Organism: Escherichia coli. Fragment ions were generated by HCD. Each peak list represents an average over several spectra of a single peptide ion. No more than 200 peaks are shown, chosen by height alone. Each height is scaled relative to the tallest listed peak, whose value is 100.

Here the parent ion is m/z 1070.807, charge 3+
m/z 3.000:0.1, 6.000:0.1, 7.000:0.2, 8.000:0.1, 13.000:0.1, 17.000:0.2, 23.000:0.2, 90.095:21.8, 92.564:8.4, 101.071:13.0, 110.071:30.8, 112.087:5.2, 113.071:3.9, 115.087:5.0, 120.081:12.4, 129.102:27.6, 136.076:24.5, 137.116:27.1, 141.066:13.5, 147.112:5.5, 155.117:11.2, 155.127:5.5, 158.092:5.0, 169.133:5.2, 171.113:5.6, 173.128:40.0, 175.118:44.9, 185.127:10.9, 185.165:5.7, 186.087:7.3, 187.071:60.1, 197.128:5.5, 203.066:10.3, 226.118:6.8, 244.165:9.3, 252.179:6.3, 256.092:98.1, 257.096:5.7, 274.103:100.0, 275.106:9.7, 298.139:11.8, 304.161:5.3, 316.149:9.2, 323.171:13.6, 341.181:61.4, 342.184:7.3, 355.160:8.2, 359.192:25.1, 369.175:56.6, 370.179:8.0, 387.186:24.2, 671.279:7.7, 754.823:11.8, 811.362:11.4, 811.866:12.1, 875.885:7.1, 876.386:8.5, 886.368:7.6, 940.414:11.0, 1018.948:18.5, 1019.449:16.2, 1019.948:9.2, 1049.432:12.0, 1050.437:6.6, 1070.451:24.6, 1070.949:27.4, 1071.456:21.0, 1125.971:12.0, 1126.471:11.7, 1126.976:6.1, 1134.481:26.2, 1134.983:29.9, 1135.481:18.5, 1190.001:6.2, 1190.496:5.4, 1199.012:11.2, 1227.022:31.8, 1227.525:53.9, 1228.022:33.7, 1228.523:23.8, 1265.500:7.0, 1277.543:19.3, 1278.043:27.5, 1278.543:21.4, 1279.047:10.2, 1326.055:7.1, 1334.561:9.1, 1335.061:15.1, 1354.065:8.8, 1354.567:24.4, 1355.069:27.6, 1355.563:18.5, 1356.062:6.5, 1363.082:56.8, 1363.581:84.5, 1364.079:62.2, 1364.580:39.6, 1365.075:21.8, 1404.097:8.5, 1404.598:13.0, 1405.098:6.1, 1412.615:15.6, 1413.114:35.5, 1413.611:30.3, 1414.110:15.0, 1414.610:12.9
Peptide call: ADSIVGNTGQQCSAQEISRSEYTNYTCER [very strong]
Modified residues: none; Theoretical neutral mass: 3209.3990 Da; Intensity explained: 75%; Protein's organism: Escherichia coli; Residues whose order the peaks leave open: A1-D2, G9-Q10, Q11-C12, S13-Q15, S18-R19, S20-E21, T23-N24, Y25-C27
Peaks accounted for:
- 101.071: immonium Q
- 112.087: immonium R-NH3
- 136.076: immonium Y
- 158.092: y1-NH3
- 175.118: y1
- 186.087: int GQ
- 187.071: b2
- 203.066: int DS
- 256.092: b3-H2O
- 257.096: b3-H2O M+1
- 274.103: b3
- 275.106: b3 M+1
- 298.139: int DSI-H2O
- 304.161: y2
- 316.149: int DSI
- 359.192: a4
- 369.175: b4-H2O
- 370.179: b4-H2O M+1
- 387.186: b4
- 671.279: y5
- 754.823: y12^2
- 811.362: y13^2
- 811.866: y13^2 M+1
- 875.885: y14^2
- 876.386: y14^2 M+1
- 886.368: y7
- 1018.948: y17^2
- 1019.449: y17^2 M+1
- 1019.948: y17^2 M+2
- 1049.432: y8
- 1050.437: y8 M+1
- 1125.971: y19-NH3^2
- 1126.471: y19-NH3^2 M+1
- 1126.976: y19-NH3^2 M+2
- 1134.481: y19^2
- 1134.983: y19^2 M+1
- 1135.481: y19^2 M+2
- 1190.001: y20-NH3^2
- 1190.496: y20-NH3^2 M+1
- 1227.022: y21^2
- 1227.525: y21^2 M+1
- 1228.022: y21^2 M+2
- 1228.523: y21^2 M+3
- 1265.500: y10
- 1277.543: y22^2
- 1278.043: y22^2 M+1
- 1278.543: y22^2 M+2
- 1279.047: y22^2 M+3
- 1326.055: y23-NH3^2
- 1334.561: y23^2
- 1335.061: y23^2 M+1
- 1354.065: y24-H2O^2
- 1354.567: y24-NH3^2
- 1355.069: y24-NH3^2 M+1
- 1355.563: y24-NH3^2 M+2
- 1356.062: y24-NH3^2 M+3
- 1363.082: y24^2
- 1363.581: y24^2 M+1
- 1364.079: y24^2 M+2
- 1364.580: y24^2 M+3
- 1404.097: y25-NH3^2
- 1404.598: y25-NH3^2 M+1
- 1405.098: y25-NH3^2 M+2
- 1412.615: y25^2
- 1413.114: y25^2 M+1
- 1413.611: y25^2 M+2
- 1414.110: y25^2 M+3